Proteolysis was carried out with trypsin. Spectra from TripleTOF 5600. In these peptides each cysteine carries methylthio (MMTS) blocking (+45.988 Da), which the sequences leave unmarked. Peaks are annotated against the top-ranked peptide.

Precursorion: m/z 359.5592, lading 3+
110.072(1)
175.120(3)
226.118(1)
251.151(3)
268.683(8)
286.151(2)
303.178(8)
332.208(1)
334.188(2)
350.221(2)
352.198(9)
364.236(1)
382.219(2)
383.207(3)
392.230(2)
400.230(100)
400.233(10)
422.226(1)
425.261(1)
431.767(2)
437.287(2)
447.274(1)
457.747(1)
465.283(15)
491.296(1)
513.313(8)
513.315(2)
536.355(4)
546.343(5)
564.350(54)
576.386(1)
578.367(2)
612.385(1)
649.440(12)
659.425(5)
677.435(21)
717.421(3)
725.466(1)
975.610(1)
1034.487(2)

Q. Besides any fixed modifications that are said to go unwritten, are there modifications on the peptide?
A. No modifications to list.

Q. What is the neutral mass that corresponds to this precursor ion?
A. First m/z − 1.00728, then × 3: 1075.656 Da.

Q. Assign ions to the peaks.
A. 110.072 (H immonium) | 175.120 (y1) | 226.118 (internal-PQ) | 251.151 (internal-LH) | 286.151 (y2-NH3) | 303.178 (y2) | 334.188 (b3-H2O) | 350.221 (internal-HLV) | 352.198 (b3) | 364.236 (internal-LHL) | 382.219 (y3-H2O) | 383.207 (y3-NH3) | 400.230 (y3) | 431.767 (y7(2+)) | 437.287 (a4) | 447.274 (b4-H2O) | 465.283 (b4) | 513.315 (y4) | 536.355 (a5) | 546.343 (b5-H2O) | 564.350 (b5) | 612.385 (y5) | 649.440 (a6) | 659.425 (b6-H2O) | 677.435 (b6) | 725.466 (y6) | 975.610 (y8)

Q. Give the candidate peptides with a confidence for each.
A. TLHLVLPQR (very strong, 99%)

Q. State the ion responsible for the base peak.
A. That's y3 at m/z 400.230, in other words the last 3 residues (PQR), charge 1+.